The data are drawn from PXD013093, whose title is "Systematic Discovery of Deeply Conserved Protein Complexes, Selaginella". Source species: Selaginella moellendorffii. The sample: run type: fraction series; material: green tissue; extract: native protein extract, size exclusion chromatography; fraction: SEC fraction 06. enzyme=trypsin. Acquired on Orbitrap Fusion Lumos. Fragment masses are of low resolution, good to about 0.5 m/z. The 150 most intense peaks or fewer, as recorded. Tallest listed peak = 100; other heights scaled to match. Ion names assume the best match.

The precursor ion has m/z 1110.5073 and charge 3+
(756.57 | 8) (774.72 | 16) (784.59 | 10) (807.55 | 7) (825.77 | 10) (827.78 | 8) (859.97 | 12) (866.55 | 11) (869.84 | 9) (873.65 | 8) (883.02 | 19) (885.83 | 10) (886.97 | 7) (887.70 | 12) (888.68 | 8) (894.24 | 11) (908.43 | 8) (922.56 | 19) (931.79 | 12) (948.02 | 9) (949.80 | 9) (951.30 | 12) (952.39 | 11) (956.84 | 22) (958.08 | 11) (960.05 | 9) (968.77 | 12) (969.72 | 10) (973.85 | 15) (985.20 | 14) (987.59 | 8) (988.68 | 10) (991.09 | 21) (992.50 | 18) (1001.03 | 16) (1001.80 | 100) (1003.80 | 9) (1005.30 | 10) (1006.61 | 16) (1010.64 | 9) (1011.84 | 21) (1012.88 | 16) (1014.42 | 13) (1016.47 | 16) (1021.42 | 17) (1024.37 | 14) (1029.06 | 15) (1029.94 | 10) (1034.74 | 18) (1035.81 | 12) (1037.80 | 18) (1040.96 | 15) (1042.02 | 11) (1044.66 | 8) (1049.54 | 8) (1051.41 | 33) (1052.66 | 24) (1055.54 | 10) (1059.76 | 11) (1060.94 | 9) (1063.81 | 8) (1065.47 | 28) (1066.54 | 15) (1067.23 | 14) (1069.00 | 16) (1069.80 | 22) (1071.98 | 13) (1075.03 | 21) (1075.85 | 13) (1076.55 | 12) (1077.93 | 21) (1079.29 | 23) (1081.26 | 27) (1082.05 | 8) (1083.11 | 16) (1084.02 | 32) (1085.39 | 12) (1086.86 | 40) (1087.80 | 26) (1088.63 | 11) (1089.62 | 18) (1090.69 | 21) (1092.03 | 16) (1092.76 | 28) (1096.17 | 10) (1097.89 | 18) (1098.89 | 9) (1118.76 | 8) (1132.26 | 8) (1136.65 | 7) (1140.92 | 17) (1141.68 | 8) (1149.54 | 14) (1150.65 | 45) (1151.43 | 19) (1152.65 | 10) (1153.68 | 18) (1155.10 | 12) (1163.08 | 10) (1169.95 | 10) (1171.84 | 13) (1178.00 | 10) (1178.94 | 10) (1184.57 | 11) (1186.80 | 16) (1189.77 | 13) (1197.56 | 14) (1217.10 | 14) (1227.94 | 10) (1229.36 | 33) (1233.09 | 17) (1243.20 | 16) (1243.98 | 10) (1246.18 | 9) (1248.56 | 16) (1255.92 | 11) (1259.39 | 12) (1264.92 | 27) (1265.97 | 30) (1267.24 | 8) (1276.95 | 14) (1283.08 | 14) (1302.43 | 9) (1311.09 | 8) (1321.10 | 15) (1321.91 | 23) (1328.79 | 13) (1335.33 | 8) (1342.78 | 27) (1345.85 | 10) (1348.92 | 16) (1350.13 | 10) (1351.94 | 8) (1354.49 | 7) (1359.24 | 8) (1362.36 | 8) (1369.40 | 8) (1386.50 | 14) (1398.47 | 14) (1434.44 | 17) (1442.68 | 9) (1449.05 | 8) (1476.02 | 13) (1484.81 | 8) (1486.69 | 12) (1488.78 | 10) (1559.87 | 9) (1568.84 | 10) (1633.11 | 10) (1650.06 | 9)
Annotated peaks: 1153.68 is y10; 922.56 is y16 2+; 1001.80 is y18 2+ +SA; 1051.41 is y19 2+ +V; 1086.86 is y20 2+ +A; 1171.84 is y22 2+ +VA; 1321.10 is y25 2+ +LAD; 1136.65 is y10-NH3; 1229.36 is y23 2+ or b12; 1486.69 is b15 or y28 2+
Interpretation: EVEDSELADVAAVSAGNNYEIGDM[+15.9949]IAEAM[+15.9949]KR
Chance of being right: 90%
Alternatives: none close
Calculated mass: 3328.5075 Da; Precursor error: -2.2 ppm; Intensity explained: 13%; Bonds covered: 7 of 30; Measured neutral mass: 3328.500 Da